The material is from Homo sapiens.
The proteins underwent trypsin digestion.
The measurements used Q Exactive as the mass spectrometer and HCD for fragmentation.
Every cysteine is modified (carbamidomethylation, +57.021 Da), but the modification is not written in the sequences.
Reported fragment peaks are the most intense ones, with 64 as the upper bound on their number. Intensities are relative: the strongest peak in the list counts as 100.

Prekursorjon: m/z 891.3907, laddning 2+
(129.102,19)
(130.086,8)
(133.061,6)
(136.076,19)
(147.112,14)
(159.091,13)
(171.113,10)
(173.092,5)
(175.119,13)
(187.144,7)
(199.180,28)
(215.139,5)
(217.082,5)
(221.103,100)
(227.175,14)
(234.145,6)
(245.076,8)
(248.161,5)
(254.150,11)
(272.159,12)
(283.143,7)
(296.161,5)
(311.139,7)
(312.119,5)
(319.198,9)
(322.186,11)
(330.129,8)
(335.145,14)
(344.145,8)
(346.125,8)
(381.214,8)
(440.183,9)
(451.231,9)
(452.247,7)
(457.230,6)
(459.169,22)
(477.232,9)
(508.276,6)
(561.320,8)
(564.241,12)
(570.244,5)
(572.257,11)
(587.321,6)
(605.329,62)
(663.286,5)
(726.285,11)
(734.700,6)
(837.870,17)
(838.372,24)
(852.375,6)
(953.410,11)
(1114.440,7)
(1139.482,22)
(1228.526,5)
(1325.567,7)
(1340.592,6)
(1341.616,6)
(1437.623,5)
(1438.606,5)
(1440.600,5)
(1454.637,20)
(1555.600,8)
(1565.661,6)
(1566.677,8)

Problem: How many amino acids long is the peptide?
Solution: 15 amino acid residues.

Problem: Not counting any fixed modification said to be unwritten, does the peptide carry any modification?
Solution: No, none.

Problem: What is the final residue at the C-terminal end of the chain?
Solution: Lysine (K).

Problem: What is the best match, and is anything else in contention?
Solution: ILDDWGETCKGCAEK
Estimated confidence: probable
Close rivals: none found

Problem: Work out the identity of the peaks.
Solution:
147.112	y(1)
564.241	y(5)
852.375	y(7)
953.410	y(8)
1139.482	y(10)
570.244	y(10)^2
1325.567	y(11)
663.286	y(11)^2
1440.600	y(12)
1555.600	y(13)
227.175	b(2)
457.230	b(4)
129.102	y(1)-H2O
130.086	y(1)-NH3
199.180	a(2)
344.145	int(LDD)
159.091	imm(W)

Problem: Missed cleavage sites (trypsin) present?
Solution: 1, after K10.

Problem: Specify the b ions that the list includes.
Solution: b2 and b4.

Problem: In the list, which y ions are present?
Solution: y1, y5, y7, y8, y10, y11, y12 and y13.